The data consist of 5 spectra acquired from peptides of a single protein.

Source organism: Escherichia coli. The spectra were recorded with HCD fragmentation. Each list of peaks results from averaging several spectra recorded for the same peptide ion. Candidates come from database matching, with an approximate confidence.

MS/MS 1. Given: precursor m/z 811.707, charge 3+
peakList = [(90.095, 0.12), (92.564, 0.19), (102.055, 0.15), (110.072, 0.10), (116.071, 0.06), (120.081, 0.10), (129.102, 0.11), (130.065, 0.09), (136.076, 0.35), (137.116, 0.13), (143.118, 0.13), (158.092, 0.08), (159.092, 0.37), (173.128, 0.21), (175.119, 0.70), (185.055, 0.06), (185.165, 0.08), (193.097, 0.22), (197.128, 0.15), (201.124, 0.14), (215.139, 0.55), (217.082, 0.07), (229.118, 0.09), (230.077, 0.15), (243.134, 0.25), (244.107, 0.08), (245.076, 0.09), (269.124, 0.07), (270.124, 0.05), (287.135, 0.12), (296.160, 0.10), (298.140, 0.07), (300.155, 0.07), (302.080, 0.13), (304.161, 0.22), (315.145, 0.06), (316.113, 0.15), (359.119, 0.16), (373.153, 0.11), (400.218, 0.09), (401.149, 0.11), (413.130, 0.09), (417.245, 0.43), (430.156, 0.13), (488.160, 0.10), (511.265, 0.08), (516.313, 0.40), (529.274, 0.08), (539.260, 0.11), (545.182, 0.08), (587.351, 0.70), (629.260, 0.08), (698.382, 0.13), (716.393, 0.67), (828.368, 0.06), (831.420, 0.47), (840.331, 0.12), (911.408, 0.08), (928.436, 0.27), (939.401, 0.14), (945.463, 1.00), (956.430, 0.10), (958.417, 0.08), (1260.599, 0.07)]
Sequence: E(-18.01)LAGWM(+15.99)C(+57.02)DVLDSINDEAVIER - 0.99
Peak identities: 102.055 imm(E) | 158.092 y1-NH3 | 159.092 imm(W) | 173.128 int(SI-CO) | 175.119 y1 | 197.128 a2 | 201.124 int(SI) | 215.139 int(IE-CO) | 217.082 int(DE-CO) | 229.118 int(LD) | 230.077 int(ND) | 243.134 int(IE) | 244.107 int(GW) | 245.076 int(DE) | 287.135 y2-NH3 | 296.160 b3 | 300.155 int(EAV) | 304.161 y2 | 315.145 int(AGW) | 316.113 int(DEA) | 359.119 int(NDE) | 400.218 y3-NH3 | 417.245 y3 | 430.156 int(NDEA) | 511.265 a5 | 516.313 y4 | 539.260 b5 | 587.351 y5 | 698.382 y6-H2O | 716.393 y6 | 831.420 y7 | 928.436 y8-NH3 | 945.463 y8 | 1260.599 y11

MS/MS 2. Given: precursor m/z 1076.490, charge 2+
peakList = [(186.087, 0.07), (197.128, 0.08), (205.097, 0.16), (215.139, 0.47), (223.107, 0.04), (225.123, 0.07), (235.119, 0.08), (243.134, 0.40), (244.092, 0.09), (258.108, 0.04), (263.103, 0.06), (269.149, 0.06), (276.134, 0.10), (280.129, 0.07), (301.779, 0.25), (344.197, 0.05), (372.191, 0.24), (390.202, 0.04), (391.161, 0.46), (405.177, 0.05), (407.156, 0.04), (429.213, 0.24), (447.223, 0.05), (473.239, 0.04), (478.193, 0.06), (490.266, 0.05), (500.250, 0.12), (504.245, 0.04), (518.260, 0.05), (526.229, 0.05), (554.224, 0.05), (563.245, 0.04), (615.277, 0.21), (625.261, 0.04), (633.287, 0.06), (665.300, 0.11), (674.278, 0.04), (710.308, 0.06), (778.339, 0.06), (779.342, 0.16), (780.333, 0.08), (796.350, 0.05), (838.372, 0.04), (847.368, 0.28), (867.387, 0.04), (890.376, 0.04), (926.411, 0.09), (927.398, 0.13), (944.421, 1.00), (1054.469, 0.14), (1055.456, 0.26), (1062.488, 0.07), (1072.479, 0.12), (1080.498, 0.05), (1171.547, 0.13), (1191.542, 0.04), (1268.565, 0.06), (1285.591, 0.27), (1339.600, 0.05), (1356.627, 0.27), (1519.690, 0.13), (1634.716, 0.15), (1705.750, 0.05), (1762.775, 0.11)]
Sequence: ELFGADYANVQPHSGSQANF - 0.99
Peak identities: 186.087 int(AN) | 205.097 int(FG) | 215.139 a2 | 225.123 b2-H2O | 235.119 int(PH) | 243.134 b2 | 244.092 int(GAD) | 263.103 y2-NH3 | 276.134 int(FGA) | 280.129 y2 | 372.191 b3-H2O | 390.202 b3 | 391.161 int(FGAD) | 407.156 int(GADY) | 429.213 b4-H2O | 447.223 b4 | 490.266 a5 | 500.250 b5-H2O | 518.260 b5 | 615.277 b6-H2O | 633.287 b6 | 710.308 y7 | 778.339 b7-H2O | 796.350 b7 | 847.368 y8 | 867.387 b8 | 926.411 y9-H2O | 927.398 y9-NH3 | 944.421 y9 | 1054.469 y10-H2O | 1055.456 y10-NH3 | 1062.488 b10-H2O | 1072.479 y10 | 1080.498 b10 | 1171.547 y11 | 1268.565 y12-NH3 | 1285.591 y12 | 1339.600 y13-NH3 | 1356.627 y13 | 1519.690 y14 | 1634.716 y15 | 1705.750 y16 | 1762.775 y17

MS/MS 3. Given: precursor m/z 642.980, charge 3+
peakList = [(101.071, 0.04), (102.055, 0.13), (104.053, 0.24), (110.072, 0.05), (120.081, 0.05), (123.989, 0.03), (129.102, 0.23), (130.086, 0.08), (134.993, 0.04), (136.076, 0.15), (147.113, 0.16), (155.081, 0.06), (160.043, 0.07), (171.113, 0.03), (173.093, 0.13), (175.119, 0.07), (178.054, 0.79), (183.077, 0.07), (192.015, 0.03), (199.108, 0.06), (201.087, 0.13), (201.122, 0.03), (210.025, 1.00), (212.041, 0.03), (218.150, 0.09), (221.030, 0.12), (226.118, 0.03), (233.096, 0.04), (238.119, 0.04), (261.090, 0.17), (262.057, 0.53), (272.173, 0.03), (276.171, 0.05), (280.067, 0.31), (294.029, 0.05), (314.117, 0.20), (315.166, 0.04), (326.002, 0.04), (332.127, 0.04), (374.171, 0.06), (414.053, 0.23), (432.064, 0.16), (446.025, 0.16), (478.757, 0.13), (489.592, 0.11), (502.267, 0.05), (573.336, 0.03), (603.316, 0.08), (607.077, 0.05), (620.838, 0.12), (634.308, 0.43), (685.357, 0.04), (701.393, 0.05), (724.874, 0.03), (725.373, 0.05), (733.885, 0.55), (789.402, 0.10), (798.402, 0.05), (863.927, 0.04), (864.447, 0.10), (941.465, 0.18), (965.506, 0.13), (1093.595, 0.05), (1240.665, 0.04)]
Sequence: EAMEPEFKTYQQQVAK - 0.99
Peak identities: 101.071 imm(Q) | 102.055 a1 | 104.053 imm(M) | 120.081 imm(F) | 129.102 y1-H2O | 130.086 y1-NH3 | 136.076 imm(Y) | 147.113 y1 | 173.093 a2 | 183.077 b2-H2O | 201.087 b2 | 201.122 y2-NH3 | 218.150 y2 | 314.117 b3-H2O | 332.127 b3 | 374.171 int(PEF) | 502.267 int(PEFK) | 573.336 y5 | 603.316 int(PEFKT) | 620.838 y10++ | 685.357 y11++ | 701.393 y6 | 724.874 y12-H2O++ | 725.373 y12-NH3++ | 733.885 y12++ | 789.402 y13-H2O++ | 798.402 y13++ | 863.927 y14++ | 965.506 y8 | 1093.595 y9 | 1240.665 y10

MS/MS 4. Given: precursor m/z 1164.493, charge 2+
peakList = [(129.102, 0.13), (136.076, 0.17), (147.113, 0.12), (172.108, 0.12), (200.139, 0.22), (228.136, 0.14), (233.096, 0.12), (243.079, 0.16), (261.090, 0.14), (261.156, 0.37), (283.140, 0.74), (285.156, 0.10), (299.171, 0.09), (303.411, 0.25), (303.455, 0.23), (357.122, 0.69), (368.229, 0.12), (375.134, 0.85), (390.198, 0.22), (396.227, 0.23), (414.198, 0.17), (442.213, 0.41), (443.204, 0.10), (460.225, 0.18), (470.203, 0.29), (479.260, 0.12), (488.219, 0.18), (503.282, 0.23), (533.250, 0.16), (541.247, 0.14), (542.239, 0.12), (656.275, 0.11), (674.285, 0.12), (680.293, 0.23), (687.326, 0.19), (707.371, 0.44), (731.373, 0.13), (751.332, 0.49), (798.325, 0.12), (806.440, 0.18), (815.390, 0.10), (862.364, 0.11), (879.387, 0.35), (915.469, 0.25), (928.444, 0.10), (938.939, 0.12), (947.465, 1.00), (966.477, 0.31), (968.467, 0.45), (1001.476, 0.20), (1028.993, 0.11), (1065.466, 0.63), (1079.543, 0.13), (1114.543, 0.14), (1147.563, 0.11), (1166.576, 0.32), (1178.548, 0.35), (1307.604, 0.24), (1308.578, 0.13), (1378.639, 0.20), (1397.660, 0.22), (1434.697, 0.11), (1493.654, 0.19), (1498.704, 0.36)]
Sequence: E(-18.01)M(+15.99)NIADYDAELWQAM(+15.99)EQEK - 0.99
Peak identities: 129.102 y1-H2O | 136.076 imm(Y) | 147.113 y1 | 299.171 int(NIA) | 414.198 int(NIAD) | 533.250 y4 | 680.293 y5 | 687.326 y6-CH4SO | 751.332 y6 | 815.390 y7-CH4SO | 862.364 y7-NH3 | 879.387 y7 | 1001.476 y8-CH4SO | 1065.466 y8 | 1114.543 y9-CH4SO | 1178.548 y9 | 1307.604 y10 | 1378.639 y11 | 1493.654 y12

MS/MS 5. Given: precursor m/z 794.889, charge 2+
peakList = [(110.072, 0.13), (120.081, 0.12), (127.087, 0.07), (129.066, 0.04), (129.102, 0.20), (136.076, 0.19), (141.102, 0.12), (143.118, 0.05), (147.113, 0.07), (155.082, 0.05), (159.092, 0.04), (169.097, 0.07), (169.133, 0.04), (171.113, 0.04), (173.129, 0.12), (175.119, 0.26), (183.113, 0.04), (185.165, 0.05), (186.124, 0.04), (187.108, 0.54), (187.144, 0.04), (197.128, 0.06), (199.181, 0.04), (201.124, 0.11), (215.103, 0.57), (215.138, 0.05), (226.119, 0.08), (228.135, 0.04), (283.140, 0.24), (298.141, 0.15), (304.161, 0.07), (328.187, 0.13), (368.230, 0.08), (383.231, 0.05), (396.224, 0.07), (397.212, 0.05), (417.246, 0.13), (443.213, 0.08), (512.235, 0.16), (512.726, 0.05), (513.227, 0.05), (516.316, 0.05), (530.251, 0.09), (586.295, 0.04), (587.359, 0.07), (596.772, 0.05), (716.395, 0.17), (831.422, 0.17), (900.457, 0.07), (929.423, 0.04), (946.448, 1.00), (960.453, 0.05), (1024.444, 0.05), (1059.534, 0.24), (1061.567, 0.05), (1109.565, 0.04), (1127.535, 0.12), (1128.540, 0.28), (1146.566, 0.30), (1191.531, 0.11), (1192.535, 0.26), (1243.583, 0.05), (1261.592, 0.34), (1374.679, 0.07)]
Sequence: DVLDSIN(+0.98)DEAVIER - 0.99
Peak identities: 143.118 int(AV-CO) | 171.113 int(AV) | 173.129 int(SI-CO) | 175.119 y1 | 183.113 int(SI-H2O) | 187.108 a2 | 201.124 int(SI) | 215.103 b2 | 304.161 y2 | 328.187 b3 | 417.246 y3 | 443.213 b4 | 512.235 b5-H2O | 516.316 y4 | 530.251 b5 | 716.395 y6 | 831.422 y7 | 929.423 y8-NH3 | 946.448 y8 | 1059.534 y9 | 1146.566 y10 | 1243.583 y11-H2O | 1261.592 y11 | 1374.679 y12

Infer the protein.
Serine hydroxymethyltransferase (glyA, P0A825).

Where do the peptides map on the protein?
EMNIADYDAELWQAMEQEK (5-23), ELFGADYANVQPHSGSQANF (84-103), EAMEPEFKTYQQQVAK (278-293), ELAGWMCDVLDSINDEAVIER (381-401), DVLDSINDEAVIER (388-401).

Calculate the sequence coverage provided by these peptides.
Residues covered: 76; residues in the protein: 417; coverage: 18%.